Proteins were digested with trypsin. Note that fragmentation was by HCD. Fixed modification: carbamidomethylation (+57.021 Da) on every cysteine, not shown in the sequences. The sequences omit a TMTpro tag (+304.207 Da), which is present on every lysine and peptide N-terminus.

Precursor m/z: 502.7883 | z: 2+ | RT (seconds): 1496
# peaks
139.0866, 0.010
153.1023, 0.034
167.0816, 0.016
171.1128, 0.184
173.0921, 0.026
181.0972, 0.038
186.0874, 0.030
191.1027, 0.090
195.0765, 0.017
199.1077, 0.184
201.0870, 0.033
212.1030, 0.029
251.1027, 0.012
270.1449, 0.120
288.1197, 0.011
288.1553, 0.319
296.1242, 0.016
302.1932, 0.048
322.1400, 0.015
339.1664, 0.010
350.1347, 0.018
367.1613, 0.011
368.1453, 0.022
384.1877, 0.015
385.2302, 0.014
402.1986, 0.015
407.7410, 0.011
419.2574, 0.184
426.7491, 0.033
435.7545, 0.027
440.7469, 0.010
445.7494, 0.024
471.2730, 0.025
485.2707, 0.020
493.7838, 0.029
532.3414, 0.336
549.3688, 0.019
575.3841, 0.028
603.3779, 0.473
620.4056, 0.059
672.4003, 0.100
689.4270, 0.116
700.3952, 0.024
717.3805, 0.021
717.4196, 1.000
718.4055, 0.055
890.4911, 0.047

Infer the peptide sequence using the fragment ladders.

Precursor neutral mass is 1003.562 Da (m/z 502.7883, charge state 2+).

The y series goes from the C-terminus, and its starting value is water plus a proton (19.018):
y2 191.1027: +172.0849 = maybe A + T; order not shown
y3 288.1553: +97.0526 = P
y4 402.1986: +114.0433 = N
Step from the last y ion to MH+: 602.37 = a gap that this step does not resolve

b ladder as read from the N-terminus, with a proton (1.007) as the base:
b1 419.2574: +418.2501 = N with the terminal +304.21
b2 532.3414: +113.0840 = L/I
b3 603.3779: +71.0365 = A
b4 717.4196: +114.0417 = N
Mass difference, last b ion to MH+ minus H2O: 269.14 = a gap that this step does not resolve

Result: NLANP(172.0849 Da), incomplete where a mass is shown. L is written for L/I.

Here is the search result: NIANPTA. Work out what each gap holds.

172.0849: TA, 172.085 by calculation
Total: 1003.562 Da calculated, 1003.562 Da from the precursor.

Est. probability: 0.98
Marked peaks:
* 191.1027 = y2+
* 288.1553 = y3+
* 402.1986 = y4+
* 419.2574 = b1+
* 532.3414 = b2+
* 603.3779 = b3+
* 717.4196 = b4+
* 173.0921 = y2-H2O+
* 270.1449 = y3-H2O+
* 384.1877 = y4-H2O+
* 700.3952 = b4-NH3+
* 575.3841 = a3+
* 689.4270 = a4+
* 493.7838 = precursor-H2O++
* 171.1128 = internal PT-CO
* 181.0972 = internal PT-H2O
* 186.0874 = internal AN
* 199.1077 = internal PT
* 212.1030 = internal NP